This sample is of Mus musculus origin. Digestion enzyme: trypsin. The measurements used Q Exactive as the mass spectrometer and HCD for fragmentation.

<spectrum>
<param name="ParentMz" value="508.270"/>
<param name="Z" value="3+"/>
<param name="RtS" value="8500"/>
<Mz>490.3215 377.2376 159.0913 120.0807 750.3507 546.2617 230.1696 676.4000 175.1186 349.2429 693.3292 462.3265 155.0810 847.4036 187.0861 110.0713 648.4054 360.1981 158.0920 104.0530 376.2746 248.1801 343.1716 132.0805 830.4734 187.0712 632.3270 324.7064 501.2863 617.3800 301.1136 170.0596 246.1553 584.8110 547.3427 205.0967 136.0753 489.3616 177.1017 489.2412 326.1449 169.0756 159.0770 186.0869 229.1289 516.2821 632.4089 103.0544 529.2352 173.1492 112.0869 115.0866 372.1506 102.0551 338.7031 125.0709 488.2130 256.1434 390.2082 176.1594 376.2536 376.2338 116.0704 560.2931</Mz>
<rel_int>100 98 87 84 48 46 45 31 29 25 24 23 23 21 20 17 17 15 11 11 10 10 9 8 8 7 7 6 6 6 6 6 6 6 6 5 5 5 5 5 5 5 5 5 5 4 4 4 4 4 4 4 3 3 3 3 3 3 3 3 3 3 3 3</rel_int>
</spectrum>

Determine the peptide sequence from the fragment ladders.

With m/z 508.270 and charge 3+, the precursor has a neutral mass of 1521.788 Da.

From a start of water plus a proton (19.018), the y ions read from the C-terminal end:
y1 175.1186: +156.1008 = R
y2 246.1553: +71.0367 = A
y3 360.1981: +114.0428 = N
y4 489.2412: +129.0431 = E
y5 546.2617: +57.0205 = G
y6 693.3292: +147.0675 = F
y7 750.3507: +57.0215 = G
y8 847.4036: +97.0529 = P
Last y -> MH+ (whole peptide): 675.39 = unidentified residues

The b series goes from the N-terminus, and its starting value is a proton (1.007):
b1 377.2376: +376.2303 = F with the terminal +229.16
b2 490.3215: +113.0839 = L/I
b3 676.4000: +186.0785 = W
b5 830.4734: +154.0734 = a gap that could be G + P

The assignment is (tmt)-FLWPGFGENAR, and calculation gives its mass as 1521.793 Da. Telling L from I takes more than these masses.

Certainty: confident, 99%
Assignments:
- 175.1186: y(1)
- 246.1553: y(2)
- 360.1981: y(3)
- 489.2412: y(4)
- 546.2617: y(5)
- 693.3292: y(6)
- 750.3507: y(7)
- 847.4036: y(8)
- 377.2376: b(1)
- 490.3215: b(2)
- 676.4000: b(3)
- 830.4734: b(5)
- 158.0920: y(1)-NH3
- 229.1289: y(2)-NH3
- 343.1716: y(3)-NH3
- 529.2352: y(5)-NH3
- 349.2429: a(1)
- 462.3265: a(2)
- 648.4054: a(3)
- 155.0810: internal-PG
- 159.0770: internal-GE-CO
- 177.1017: internal-GF-CO
- 186.0869: internal-NA
- 187.0712: internal-GE
- 205.0967: internal-GF
- 301.1136: internal-GEN
- 372.1506: internal-GENA
- 488.2130: internal-PGFGE
- 102.0551: imm(E)
- 112.0869: imm(R-NH3)
- 120.0807: imm(F)
- 159.0913: imm(W)
- 230.1696: cleaved tag